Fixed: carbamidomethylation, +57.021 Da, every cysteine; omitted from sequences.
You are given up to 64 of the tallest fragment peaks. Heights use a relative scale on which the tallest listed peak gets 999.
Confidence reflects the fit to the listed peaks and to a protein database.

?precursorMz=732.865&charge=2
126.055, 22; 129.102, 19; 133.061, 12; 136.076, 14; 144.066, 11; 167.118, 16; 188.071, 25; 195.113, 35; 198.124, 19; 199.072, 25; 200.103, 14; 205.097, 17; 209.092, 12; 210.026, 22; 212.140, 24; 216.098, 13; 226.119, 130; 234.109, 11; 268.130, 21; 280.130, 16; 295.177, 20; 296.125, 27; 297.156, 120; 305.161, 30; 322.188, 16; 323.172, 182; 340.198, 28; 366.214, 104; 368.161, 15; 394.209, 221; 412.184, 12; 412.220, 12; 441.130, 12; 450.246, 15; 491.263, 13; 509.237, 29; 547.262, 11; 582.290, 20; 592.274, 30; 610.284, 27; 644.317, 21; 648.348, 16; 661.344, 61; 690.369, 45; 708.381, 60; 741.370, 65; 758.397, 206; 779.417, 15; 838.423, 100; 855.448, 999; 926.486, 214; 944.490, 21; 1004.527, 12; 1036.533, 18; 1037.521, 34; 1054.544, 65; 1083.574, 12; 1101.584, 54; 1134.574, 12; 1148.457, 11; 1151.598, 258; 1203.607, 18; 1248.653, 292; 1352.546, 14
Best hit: DTPPQAPPPNQRF
P(correct): 99%
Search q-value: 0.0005; Protein: Large ribosomal subunit protein uL2 C-terminal domain-containing protein (mrpl-2, O45110); Protein positions: 278-290; Taxon: Caenorhabditis elegans
Fragment annotation:
* 322.188 = y2
* 450.246 = y3
* 661.344 = y5
* 758.397 = y6
* 855.448 = y7
* 926.486 = y8
* 1054.544 = y9
* 1151.598 = y10
* 1248.653 = y11
* 610.284 = b6
* 305.161 = y2-NH3
* 547.262 = y4-NH3
* 644.317 = y5-NH3
* 741.370 = y6-NH3
* 838.423 = y7-NH3
* 1037.521 = y9-NH3
* 1134.574 = y10-NH3
* 199.072 = b2-H2O
* 296.125 = b3-H2O
* 592.274 = b6-H2O
* 582.290 = a6
* 167.118 = internal-PP-CO
* 195.113 = internal-PP
* 198.124 = internal-PQ-CO
* 200.103 = internal-QA
* 226.119 = internal-PQ
* 297.156 = internal-PQA
* 323.172 = internal-PPQ
* 394.209 = internal-PPQA
* 491.263 = internal-PPQAP
* 690.369 = internal-PPPNQR

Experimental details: This sample is of Caenorhabditis elegans origin. Sample details: strain: syp-4::ha(ie29); gfp::cosa-1(meIs8); genotype: HA-tagged SYP-4, GFP-tagged COSA-1; material: meiotic nuclei from germline; time: young adult (48 hours after L1); medium: peptone-enriched nematode growth medium with E. coli OP50; treatment: bait: anti-HA antibody (SYP-4::HA); extract: anti-HA immunoprecipitation, in-gel digestion. Protease: chymotrypsin.